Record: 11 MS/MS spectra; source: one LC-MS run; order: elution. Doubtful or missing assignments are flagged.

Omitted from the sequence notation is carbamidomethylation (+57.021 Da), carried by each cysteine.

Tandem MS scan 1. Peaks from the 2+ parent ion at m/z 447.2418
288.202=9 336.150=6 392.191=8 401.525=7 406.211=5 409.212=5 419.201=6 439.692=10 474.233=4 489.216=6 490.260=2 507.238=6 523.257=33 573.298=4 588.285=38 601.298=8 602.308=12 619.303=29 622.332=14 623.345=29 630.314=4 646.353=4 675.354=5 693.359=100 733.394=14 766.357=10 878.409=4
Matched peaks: 392.19 y3-NH3, 409.21 y3, 523.26 y4, 622.33 y5, 630.31 b6-H2O, 693.36 y6
What it could be: {"SLAVNYAR": "almost certain, 98%"}
PTMs: none; Chemical formula: C39H64N12O12; Theoretical neutral mass: 892.4767 Da; Matched intensity: 43%; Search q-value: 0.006

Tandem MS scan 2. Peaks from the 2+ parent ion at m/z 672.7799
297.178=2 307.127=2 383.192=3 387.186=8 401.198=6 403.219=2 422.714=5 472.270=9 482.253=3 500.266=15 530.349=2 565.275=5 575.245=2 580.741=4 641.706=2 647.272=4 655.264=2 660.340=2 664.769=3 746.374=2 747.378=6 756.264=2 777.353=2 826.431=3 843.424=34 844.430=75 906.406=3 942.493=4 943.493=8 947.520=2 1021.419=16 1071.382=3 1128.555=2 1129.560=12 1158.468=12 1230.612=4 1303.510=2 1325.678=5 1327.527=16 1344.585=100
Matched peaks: 756.26 b6, 777.35 y7, 906.41 y8, 1021.42 y9, 1071.38 b9, 1158.47 y10
What it could be: {"WHDEGMDAEVR": "highly likely, 90%"}
PTMs: none; Chemical formula: C56H81N17O20S; Theoretical neutral mass: 1343.5564 Da; Matched intensity: 10%; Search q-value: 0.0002

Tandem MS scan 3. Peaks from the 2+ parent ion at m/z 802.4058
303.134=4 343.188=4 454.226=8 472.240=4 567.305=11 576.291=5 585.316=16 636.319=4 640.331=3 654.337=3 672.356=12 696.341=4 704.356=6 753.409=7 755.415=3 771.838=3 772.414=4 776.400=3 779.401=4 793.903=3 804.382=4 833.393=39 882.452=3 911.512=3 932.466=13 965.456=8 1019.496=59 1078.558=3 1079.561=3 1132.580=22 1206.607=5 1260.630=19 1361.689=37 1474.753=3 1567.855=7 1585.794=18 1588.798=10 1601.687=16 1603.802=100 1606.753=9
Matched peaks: 454.23 b4-H2O, 472.24 b4, 567.31 b5-H2O, 576.29 y6, 585.32 b5, 654.34 b6-H2O, 672.36 b6, 704.36 y7, 753.41 b7-H2O, 793.90 precursor-NH3^2+, 833.39 y8, 882.45 b8-H2O, 932.47 y9, 1019.50 y10, 1132.58 y11, 1260.63 y12, 1361.69 y13, 1474.75 y14, 1603.80 precursor
What it could be: {"ELTQLSVEQDGVSAK": "almost certain, 99%"}
PTMs: none; Chemical formula: C67H114N18O27; Theoretical neutral mass: 1602.8101 Da; Matched intensity: 75%; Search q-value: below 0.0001

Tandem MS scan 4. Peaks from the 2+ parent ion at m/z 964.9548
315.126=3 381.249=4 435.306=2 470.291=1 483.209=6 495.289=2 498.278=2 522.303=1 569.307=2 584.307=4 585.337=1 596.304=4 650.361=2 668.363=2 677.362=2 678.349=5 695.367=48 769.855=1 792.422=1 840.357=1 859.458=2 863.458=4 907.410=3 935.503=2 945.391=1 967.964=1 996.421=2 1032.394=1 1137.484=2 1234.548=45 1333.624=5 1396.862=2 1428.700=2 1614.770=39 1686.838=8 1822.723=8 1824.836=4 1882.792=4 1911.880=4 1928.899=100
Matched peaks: 315.13 b3, 381.25 PALV internal, 483.21 b5, 596.30 b6, 677.36 b7-H2O, 678.35 b7-NH3, 695.37 b7, 792.42 b8, 863.46 b9, 1137.48 y13, 1234.55 y14, 1333.62 y15, 1428.70 y16-H2O, 1614.77 y18, 1928.90 precursor
What it could be: {"DQAPALVPAASATDDASGSGK": "highly likely, 90%"}
PTMs: none; Chemical formula: C79H129N23O33; Theoretical neutral mass: 1927.9123 Da; Matched intensity: 81%; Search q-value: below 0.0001

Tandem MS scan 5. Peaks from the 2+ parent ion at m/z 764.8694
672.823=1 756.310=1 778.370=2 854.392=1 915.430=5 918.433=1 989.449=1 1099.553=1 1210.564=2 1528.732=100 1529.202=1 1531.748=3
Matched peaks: 778.37 y6, 915.43 y7, 1099.55 y9
What it could be: {"SVDQALHMTELER": "highly likely, 90%"}
PTMs: none; Chemical formula: C63H105N19O23S; Theoretical neutral mass: 1527.7351 Da; Matched intensity: 6%; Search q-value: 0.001

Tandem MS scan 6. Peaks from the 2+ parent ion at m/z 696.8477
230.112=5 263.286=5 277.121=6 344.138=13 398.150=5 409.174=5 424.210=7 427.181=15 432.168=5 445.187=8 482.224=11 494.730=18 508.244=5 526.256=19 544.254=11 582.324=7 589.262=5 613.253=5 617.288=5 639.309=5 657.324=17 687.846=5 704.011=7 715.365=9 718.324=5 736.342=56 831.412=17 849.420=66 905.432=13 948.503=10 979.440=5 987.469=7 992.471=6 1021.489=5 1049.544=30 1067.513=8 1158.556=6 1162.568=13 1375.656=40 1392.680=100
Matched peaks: 230.11 GTA internal, 344.14 b3, 427.18 b4-H2O, 445.19 b4, 526.26 b5-H2O, 544.25 b5, 687.85 precursor-H2O^2+, 718.32 y8-H2O, 736.34 y8, 831.41 y9-H2O, 849.42 y9, 948.50 y10, 1049.54 y11, 1392.68 precursor
What it could be: {"DDITVLGTASADSK": "highly likely, 90%"}
PTMs: none; Chemical formula: C57H97N15O25; Theoretical neutral mass: 1391.6780 Da; Matched intensity: 61%; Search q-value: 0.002

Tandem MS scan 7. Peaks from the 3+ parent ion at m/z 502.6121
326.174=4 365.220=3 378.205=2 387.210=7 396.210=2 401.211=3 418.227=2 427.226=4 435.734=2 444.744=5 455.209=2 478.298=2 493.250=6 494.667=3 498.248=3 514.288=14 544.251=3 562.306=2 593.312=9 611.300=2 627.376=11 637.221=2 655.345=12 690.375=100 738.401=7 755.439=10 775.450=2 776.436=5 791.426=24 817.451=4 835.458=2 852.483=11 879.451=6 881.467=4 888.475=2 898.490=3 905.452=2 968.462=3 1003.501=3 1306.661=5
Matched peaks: 401.21 y3, 514.29 y4, 627.38 y5, 738.40 y6-NH3, 755.44 y6, 835.46 y7-NH3, 852.48 y7, 879.45 b8
What it could be: {"AKPEDIPQLIEPR": "highly likely, 90%"}
PTMs: none; Chemical formula: C67H112N18O21; Theoretical neutral mass: 1504.8249 Da; Matched intensity: 21%; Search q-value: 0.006

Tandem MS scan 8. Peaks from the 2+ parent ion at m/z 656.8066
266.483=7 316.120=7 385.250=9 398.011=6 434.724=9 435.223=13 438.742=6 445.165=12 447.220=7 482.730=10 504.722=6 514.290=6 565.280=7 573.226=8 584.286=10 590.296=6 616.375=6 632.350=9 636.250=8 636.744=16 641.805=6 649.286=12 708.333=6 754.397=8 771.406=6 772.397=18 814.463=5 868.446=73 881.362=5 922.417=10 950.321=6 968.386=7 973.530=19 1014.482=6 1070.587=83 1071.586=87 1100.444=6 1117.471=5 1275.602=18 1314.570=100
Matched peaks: 385.25 y3, 434.72 y7^2+, 445.17 b3, 514.29 y4, 868.45 y7
What it could be: {"[Acetyl]-SWEPQEEPLR": "highly likely, 90%"}
PTMs: acetylation on the N-terminus; Chemical formula: C58H85N15O20; Theoretical neutral mass: 1311.6095 Da; Matched intensity: 17%; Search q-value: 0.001

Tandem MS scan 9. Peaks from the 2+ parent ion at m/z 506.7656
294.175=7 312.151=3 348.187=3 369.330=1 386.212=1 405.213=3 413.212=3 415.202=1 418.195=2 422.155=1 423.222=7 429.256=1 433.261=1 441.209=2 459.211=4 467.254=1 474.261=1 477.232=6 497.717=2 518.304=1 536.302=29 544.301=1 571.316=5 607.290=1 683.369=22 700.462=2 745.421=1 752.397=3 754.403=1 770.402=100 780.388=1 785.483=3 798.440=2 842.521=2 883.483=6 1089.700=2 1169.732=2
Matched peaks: 294.18 y2, 312.15 b3-H2O, 348.19 ISF internal, 405.21 y3-H2O, 423.22 y3, 477.23 b4, 536.30 y4, 683.37 y5, 752.40 y6-H2O, 770.40 y6, 883.48 y7
What it could be: {"EISFLEFK": "almost certain, 99%"}
PTMs: none; Chemical formula: C49H73N9O14; Theoretical neutral mass: 1011.5277 Da; Matched intensity: 80%; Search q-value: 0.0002

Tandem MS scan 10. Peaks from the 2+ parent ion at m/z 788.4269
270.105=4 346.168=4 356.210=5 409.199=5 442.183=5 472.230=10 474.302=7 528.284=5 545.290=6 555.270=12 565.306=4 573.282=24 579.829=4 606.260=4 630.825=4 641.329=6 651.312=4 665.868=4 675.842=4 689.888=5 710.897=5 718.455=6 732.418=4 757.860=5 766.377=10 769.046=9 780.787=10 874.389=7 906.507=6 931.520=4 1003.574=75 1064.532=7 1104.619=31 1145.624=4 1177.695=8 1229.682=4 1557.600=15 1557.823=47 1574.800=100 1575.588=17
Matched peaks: 545.29 a6, 555.27 b6-H2O, 573.28 b6, 579.83 y11-NH3^2+, 665.87 y13-NH3^2+, 718.46 y6, 1003.57 y9, 1104.62 y10, 1229.68 y12-NH3
What it could be: {"LDTAATPSTPFTLLK": "about even, 60%", "something unlisted": "about even, 40%"}

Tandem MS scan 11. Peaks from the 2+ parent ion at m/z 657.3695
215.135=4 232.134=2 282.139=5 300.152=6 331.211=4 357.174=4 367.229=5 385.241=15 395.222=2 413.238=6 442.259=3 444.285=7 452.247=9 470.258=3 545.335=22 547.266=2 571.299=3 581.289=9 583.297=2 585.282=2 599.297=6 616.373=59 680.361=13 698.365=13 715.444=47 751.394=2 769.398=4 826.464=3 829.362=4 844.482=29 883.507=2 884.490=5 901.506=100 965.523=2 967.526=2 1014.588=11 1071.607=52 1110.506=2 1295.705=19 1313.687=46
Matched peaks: 215.14 a2, 232.13 y2, 282.14 b3-H2O, 300.15 b3, 331.21 y3, 357.17 GLGE internal, 385.24 a4, 395.22 b4-H2O, 413.24 b4, 442.26 y9-H2O^2+, 444.29 y4, 452.25 b5-H2O, 470.26 b5, 545.34 y5, 581.29 b6-H2O, 599.30 b6, 616.37 y6, 680.36 b7-H2O, 698.37 b7, 715.44 y7, 751.39 b8-H2O, 769.40 b8, 826.46 y8-H2O, 844.48 y8, 883.51 y9-H2O, 884.49 y9-NH3, 901.51 y9, 965.52 b10-H2O, 1014.59 y10, 1071.61 y11
What it could be: {"EIGLGEVATIVGR": "almost certain, 99%"}
PTMs: none; Chemical formula: C57H100N16O19; Theoretical neutral mass: 1312.7351 Da; Matched intensity: 84%; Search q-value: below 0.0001

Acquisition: The biological material was derived from Periconia digitata. Cleaved with trypsin. Acquisition instrument: timsTOF Pro.